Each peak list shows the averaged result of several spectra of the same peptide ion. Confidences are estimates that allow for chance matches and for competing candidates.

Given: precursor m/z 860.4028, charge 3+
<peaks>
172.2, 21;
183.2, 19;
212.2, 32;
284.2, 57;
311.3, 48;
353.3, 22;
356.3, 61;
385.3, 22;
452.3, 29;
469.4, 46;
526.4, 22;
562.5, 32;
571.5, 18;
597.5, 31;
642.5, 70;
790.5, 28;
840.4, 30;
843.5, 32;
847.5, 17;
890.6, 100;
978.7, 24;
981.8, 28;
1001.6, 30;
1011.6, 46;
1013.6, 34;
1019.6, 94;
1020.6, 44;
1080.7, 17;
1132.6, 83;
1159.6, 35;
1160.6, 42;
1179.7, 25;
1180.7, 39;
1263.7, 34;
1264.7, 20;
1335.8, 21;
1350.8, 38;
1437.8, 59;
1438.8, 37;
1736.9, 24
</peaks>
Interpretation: LGNALMQDPAMSSMLETFSSPSHK (confident, 99%)
Modifications: none
Elemental formula: C109H175N29O37S3
Share of listed intensity explained: 63%
Backbone bonds with an ion: 12 of 23
Residues the ladder does not order: L1-A4, M6-D8, P9-A10, T17-F18, S19-S22, H23-K24
Peak identities:
284.2 → y2
642.5 → y6
890.6 → y8
1019.6 → y9
1132.6 → y10
1263.7 → y11
1350.8 → y12
1437.8 → y13
1736.9 → y16
356.3 → b4
469.4 → b5
843.5 → b8
1011.6 → b10
353.3 → y3-H2O
1001.6 → y9-H2O
981.8 → y18-H2O^2
452.3 → b5-NH3
1020.6 → y9 iso1
1264.7 → y11 iso1
1438.8 → y13 iso1

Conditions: Source species: Zea mays. The fragmentation method was HCD. The fragment scans are low resolution (about ±0.5 m/z).